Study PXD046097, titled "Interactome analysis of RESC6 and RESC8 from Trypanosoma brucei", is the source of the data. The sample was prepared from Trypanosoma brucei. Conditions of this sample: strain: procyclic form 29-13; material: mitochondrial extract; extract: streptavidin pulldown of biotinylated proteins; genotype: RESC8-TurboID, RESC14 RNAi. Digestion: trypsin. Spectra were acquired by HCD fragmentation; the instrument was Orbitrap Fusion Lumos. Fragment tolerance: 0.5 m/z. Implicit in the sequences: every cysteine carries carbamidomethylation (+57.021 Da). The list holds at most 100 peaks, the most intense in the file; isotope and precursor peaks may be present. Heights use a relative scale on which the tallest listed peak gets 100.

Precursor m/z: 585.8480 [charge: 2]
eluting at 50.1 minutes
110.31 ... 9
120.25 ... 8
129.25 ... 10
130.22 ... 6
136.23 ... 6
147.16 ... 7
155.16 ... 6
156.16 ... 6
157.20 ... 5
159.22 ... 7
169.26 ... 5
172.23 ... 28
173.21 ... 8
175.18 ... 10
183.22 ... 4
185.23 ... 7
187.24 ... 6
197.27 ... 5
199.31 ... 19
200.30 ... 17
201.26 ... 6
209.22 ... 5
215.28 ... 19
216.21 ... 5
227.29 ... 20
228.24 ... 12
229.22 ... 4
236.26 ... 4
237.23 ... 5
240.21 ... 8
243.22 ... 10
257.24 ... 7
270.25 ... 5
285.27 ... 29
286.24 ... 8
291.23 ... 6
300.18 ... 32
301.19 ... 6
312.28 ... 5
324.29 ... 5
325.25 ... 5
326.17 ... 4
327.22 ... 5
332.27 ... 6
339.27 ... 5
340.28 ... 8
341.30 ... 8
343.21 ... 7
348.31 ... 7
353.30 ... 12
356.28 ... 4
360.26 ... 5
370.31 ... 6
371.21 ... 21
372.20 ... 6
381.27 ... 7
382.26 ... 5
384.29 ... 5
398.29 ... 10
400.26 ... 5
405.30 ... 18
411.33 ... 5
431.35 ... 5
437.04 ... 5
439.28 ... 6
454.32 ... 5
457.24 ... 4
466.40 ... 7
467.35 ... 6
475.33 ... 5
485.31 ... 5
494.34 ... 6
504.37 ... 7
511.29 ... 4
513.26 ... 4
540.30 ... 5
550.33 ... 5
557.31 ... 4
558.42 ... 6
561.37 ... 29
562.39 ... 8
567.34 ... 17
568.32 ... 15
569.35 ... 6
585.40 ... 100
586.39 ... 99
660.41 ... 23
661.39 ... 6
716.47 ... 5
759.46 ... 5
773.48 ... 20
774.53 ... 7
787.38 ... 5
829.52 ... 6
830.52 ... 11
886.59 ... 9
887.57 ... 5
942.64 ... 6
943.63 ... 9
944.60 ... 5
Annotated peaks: 147.16 is y(1) +K, 291.23 is y(3) +SG, 348.31 is y(4) +G, 405.30 is y(5) +G, 504.37 is y(6) +V, 561.37 is y(7) +G, 660.41 is y(8) +V, 773.48 is y(9) +L, 886.59 is y(10) +L, 172.23 is b(2) +GN, 285.27 is b(3) +L, 398.29 is b(4) +L, 511.29 is b(5) +L, 129.25 is y(1)-H2O, 155.16 is b(2)-NH3, 381.27 is b(4)-NH3, 494.34 is b(5)-NH3, 257.24 is a(3), 370.31 is a(4), 562.39 is y(7) M+1, 661.39 is y(8) M+1, 774.53 is y(9) M+1, 887.57 is y(10) M+1
Best candidate: GNLLLVGVGGSGK
Conf.: firm, 99%
PTMs: none
Elemental formula: C51H91N15O16
Calculated mass: 1169.6768 Da
Error: +3.9 ppm
Explained intensity: 26%
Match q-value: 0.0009
Taxon: Trypanosoma brucei
Precursor neutral mass: 1169.681 Da